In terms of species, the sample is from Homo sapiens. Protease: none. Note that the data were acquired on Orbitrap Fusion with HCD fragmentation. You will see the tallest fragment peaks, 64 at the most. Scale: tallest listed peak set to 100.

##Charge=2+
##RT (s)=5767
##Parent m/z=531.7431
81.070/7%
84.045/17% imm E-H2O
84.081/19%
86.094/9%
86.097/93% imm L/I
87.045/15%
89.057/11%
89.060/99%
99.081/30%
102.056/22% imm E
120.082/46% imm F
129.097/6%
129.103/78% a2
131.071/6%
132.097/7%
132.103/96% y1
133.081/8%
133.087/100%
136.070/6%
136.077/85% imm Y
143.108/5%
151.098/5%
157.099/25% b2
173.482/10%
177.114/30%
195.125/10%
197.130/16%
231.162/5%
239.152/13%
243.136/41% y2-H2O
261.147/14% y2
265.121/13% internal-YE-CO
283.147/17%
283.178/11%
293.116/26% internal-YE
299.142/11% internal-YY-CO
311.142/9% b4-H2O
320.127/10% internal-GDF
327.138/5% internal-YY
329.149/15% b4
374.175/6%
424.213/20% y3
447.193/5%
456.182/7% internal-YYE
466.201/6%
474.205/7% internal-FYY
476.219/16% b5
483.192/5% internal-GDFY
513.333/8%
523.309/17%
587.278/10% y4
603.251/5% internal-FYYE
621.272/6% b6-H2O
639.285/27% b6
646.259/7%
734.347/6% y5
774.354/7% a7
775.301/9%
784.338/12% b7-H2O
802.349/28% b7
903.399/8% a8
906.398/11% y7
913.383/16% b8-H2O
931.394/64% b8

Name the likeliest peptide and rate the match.
GVGDFYYEL
Assignment confidence: very strong, 99%

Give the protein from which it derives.
Vacuolar-sorting protein SNF8 (SNF8, Q96H20), residues 92 to 100.

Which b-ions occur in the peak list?
b2, b4, b5, b6, b7 and b8.

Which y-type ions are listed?
y1, y2, y3, y4, y5 and y7.

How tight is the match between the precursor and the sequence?
The expected m/z is 531.7426, making the error +1.0 ppm.